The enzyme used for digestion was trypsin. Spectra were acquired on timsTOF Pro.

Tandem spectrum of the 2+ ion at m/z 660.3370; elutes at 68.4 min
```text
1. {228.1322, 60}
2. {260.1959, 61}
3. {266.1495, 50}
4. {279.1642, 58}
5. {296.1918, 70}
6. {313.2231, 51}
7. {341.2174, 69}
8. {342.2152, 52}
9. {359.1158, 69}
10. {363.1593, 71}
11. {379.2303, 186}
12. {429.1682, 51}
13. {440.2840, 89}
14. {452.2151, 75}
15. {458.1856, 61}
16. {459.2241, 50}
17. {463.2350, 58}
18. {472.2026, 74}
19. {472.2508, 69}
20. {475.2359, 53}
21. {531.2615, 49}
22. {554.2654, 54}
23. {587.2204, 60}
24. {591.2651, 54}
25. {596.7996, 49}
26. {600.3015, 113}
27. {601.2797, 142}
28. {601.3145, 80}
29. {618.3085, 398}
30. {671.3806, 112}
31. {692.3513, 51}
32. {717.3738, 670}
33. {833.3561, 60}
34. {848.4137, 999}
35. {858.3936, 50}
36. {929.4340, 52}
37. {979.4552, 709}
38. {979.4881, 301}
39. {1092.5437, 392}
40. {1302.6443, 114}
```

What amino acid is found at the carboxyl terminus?
Lysine, symbol K.

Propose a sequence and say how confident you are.
LNLMMVQDDIK
Assignment confidence: very strong, 99%
Alternatives: none

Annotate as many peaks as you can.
{"228.1322": "b2", "260.1959": "y2", "313.2231": "a3", "341.2174": "b3", "359.1158": "int. QDD", "458.1856": "int. VQDD", "472.2026": "int. QDDI", "475.2359": "int. LMMV", "600.3015": "y5-H2O", "601.2797": "y5-NH3", "618.3085": "y5", "717.3738": "y6", "848.4137": "y7", "979.4552": "y8", "1092.5437": "y9"}

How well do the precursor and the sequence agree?
m/z calculated: 660.3385. Resulting error: -2.3 ppm.

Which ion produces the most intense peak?
The annotation at m/z 848.4137 is y7, which stands for the last 7 residues (MVQDDIK), charge 1+.

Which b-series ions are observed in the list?
b2 and b3.

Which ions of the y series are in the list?
y2, y5, y6, y7, y8 and y9.